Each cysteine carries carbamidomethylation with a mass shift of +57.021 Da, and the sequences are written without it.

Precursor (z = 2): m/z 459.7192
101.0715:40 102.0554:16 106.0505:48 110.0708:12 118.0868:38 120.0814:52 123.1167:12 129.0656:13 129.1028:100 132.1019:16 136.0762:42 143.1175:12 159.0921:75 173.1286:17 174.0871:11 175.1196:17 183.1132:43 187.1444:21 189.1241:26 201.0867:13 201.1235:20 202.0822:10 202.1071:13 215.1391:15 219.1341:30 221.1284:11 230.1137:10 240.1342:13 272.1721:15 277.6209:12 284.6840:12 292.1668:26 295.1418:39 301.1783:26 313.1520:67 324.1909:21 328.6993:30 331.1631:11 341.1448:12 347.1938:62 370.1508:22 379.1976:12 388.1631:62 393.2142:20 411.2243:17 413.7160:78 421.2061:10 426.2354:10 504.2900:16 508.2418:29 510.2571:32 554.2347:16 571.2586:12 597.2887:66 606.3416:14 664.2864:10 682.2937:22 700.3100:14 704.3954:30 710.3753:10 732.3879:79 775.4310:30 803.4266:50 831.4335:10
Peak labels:
106.0505,y1
219.1341,y2
347.1938,y3
202.0822,b2
388.1631,b3
700.3100,b6
201.1235,y2-H2O
370.1508,b3-H2O
554.2347,b5-H2O
682.2937,b6-H2O
174.0871,a2
295.1418,internal PSQ-H2O
313.1520,internal PSQ
426.2354,internal PSQI
101.0715,immonium Q
159.0921,immonium W
Suggested sequence: NSWPSQIS 0.95
Chemical formula: C40H59N11O14
Calculated mass: 917.4243 Da
Mass error: -0.5 ppm
Matched intensity: 31%
Bond coverage: 5 of 7
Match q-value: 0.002
Protein: Chymotrypsin-like elastase family member 1 (CELA1, Q9UNI1)
Residues: 28-35
Protein's organism: Homo sapiens
Order not fixed by the main ion series: N1-S2, P4-S5

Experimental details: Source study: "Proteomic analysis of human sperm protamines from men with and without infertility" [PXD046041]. Sample from Homo sapiens. Recorded for this sample: material: sperm; extract: acid-extracted protamines, gel bands of protamine 1 and 2. The protease here was trypsin. Acquired on Orbitrap Fusion Lumos.